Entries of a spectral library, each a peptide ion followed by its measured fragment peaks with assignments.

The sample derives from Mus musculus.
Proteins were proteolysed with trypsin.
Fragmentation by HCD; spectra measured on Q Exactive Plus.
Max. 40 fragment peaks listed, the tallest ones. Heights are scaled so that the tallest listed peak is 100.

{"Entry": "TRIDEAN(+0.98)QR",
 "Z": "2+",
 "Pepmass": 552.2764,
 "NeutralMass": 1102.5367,
 "mz_values": [846.393,801.371,757.343,746.383,745.397,733.308,729.386,719.364,686.341,633.304,632.309,618.284,615.300,530.260,489.240,486.267,417.219,409.172,358.133,303.177,286.149,285.166,269.124,258.155,258.110,249.158,247.103,241.129,230.077,175.118,158.092,136.076,129.102,115.087,112.087,110.071,101.071,86.097,84.081,84.045],
 "intensity_values": [7,66,5,5,8,4,7,3,4,10,20,8,5,5,4,14,3,4,8,100,9,4,3,4,5,5,5,11,7,13,5,5,6,4,4,4,7,7,5,5],
 "label": ["y7","b7","","","","y6","","","b6","","","y5","b5","","y4","b4","","","","y2","y2-NH3","y2-H2O","","b2","","","","b2-NH3","","y1","y1-NH3","","","","Imm-R-NH3","","Imm-Q","Imm-L/I","","Imm-E-H2O"]}
Probability: 0.99

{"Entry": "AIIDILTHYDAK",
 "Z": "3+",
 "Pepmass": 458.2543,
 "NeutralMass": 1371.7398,
 "mz_values": [1075.537,971.485,960.510,858.400,847.429,743.372,734.346,702.440,633.298,630.285,589.356,538.268,517.204,496.240,443.249,424.219,416.157,342.202,296.196,239.114,229.118,227.176,218.150,215.138,215.103,201.123,199.180,187.108,185.164,185.128,183.113,175.119,173.128,157.133,147.113,136.076,130.086,129.102,120.081,110.072],
 "intensity_values": [12,5,9,7,25,6,31,23,17,7,9,6,10,13,5,7,9,13,5,7,26,5,31,6,7,40,13,33,9,21,7,8,6,100,21,10,11,25,24,15],
 "label": ["y9","","y8","","y7","","y6","","y5","","","y9²⁺","int THYD","y4","int DILT","y7²⁺","int HYD","int IID","","int TH","int ID","int II","y2","int LT","","y2-NH3","int II-CO","","","b2","","","","a2","y1","Imm-Y","y1-NH3","y1-H2O","","Imm-H"]}
Probability: 0.99